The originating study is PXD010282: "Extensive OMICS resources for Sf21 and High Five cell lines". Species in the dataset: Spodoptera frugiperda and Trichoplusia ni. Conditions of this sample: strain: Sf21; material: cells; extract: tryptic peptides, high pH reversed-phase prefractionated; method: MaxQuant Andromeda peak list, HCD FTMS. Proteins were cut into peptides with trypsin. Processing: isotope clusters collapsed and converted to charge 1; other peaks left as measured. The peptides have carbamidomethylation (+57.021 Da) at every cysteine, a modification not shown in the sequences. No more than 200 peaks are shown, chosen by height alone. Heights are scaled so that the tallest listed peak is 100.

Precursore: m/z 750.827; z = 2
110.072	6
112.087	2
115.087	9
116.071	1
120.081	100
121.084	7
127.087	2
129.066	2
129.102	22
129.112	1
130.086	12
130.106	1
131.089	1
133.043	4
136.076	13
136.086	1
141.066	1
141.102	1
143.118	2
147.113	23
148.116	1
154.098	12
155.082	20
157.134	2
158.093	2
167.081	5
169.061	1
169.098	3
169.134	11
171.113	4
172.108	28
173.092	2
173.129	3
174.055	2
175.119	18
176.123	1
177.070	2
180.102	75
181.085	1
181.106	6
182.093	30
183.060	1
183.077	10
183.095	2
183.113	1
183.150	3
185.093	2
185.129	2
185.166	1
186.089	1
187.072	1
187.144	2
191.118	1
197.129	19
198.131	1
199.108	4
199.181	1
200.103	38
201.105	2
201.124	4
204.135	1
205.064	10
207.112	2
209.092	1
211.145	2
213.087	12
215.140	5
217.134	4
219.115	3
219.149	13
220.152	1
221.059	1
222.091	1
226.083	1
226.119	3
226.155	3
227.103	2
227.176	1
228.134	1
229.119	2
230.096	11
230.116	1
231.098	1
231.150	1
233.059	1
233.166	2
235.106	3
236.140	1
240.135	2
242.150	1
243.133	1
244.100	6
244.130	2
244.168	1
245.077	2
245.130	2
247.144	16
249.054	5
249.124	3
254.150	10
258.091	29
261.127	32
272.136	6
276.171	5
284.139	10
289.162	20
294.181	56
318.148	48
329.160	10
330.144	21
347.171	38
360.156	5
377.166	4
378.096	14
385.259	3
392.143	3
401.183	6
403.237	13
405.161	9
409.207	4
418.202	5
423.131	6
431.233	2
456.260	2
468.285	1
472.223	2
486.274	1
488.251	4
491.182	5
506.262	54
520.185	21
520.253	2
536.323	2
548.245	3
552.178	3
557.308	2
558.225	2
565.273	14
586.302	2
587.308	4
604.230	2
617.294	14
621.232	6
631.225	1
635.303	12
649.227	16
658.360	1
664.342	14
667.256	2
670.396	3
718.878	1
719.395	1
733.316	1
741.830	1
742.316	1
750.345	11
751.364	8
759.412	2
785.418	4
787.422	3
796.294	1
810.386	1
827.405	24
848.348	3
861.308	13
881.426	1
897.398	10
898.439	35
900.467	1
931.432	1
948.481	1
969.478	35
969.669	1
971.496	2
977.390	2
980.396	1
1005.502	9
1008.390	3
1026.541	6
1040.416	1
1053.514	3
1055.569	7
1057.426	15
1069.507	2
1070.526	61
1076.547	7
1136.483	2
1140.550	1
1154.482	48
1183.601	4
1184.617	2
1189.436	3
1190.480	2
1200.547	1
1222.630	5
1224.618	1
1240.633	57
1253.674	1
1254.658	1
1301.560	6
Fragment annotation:
147.11 → y1
294.18 → y2
409.21 → y3
506.26 → y4
635.30 → y5
897.40 → y7
1057.43 → y8
1154.48 → y9
1301.56 → y10
200.10 → b2
347.17 → b3
129.10 → y1-H2O
130.09 → y1-NH3
276.17 → y2-H2O
488.25 → y4-H2O
617.29 → y5-H2O
182.09 → b2-H2O
183.08 → b2-NH3
329.16 → b3-H2O
330.14 → b3-NH3
733.32 → b6-H2O
977.39 → b8-H2O
172.11 → a2
742.32 → parent-NH3^2
360.16 → int(PDF)
392.14 → int(FDE)
405.16 → int(FPC)
423.13 → int(CFD)
520.19 → int(PCFD)
552.18 → int(CFDE)
649.23 → int(PCFDE)
120.08 → Imm-F
133.04 → Imm-C(cam)
121.08 → Imm-F M+1
130.11 → y1-H2O M+1
131.09 → y1-NH3 M+1
148.12 → y1 M+1
183.10 → b2-H2O M+1
201.11 → b2 M+1
Assignment: QAFPCFDEPDFK
Chance of being right: 0.99
Calculated monoisotopic mass: 1499.6391 Da | Matched intensity: 40% | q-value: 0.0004 | Order not shown by the fragments: Q1-A2, F6-D7